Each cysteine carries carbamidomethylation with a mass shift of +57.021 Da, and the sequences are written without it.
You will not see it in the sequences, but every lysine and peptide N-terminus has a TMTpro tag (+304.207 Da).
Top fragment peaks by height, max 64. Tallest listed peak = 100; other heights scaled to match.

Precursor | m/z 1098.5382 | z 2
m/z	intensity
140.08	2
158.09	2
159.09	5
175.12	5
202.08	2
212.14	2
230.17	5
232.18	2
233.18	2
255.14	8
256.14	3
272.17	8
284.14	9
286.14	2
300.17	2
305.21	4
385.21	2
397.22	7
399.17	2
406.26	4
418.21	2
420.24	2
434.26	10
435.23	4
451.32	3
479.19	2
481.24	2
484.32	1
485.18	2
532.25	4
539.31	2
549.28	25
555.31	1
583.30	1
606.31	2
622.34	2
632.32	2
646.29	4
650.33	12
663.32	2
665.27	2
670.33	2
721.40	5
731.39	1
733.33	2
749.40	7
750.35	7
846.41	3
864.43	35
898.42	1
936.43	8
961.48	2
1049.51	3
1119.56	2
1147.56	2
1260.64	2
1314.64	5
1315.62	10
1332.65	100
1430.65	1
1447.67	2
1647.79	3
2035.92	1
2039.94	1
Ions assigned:
175.12  y1 +R
272.17  y2 +P
435.23  y3 +Y
663.32  y5 +NN
750.35  y6 +S
936.43  y7 +W
1049.51  y8 +L
1332.65  y10 +PW
1447.67  y11 +D
434.26  b1 +E
549.28  b2 +D
650.33  b3 +T
749.40  b4 +V
864.43  b5 +D
961.48  b6 +P
1147.56  b7 +W
1260.64  b8 +L
1647.79  b11 +WSN
158.09  y1-NH3
255.14  y2-NH3
418.21  y3-NH3
532.25  y4-NH3
646.29  y5-NH3
733.33  y6-NH3
1314.64  y10-H2O
1315.62  y10-NH3
1430.65  y11-NH3
632.32  b3-H2O
731.39  b4-H2O
846.41  b5-H2O
406.26  a1
622.34  a3
721.40  a4
1119.56  a7
202.08  int. SN
256.14  int. PW-CO
284.14  int. PW
300.17  int. WL
397.22  int. PWL
399.17  int. DPW
479.19  int. SNNY
583.30  int. PWLW
670.33  int. PWLWS
159.09  imm W
305.21  whole tag
First choice: EDTVDPWLWSNNYPR (prob. 99%)
Elemental formula: C94[13C]7H143N23[15N]2O30
Theoretical neutral mass: 2195.0608 Da
Mass error: +0.5 ppm
Matched intensity: 90%
Bond coverage: 14 of 14
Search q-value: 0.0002
Order not shown by the fragments: none

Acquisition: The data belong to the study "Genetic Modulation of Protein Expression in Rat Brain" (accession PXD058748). Species: Rattus norvegicus. Recorded for this sample: material: whole brain. The peptides result from digestion with trypsin. Note that the data were acquired on Orbitrap Fusion with HCD fragmentation.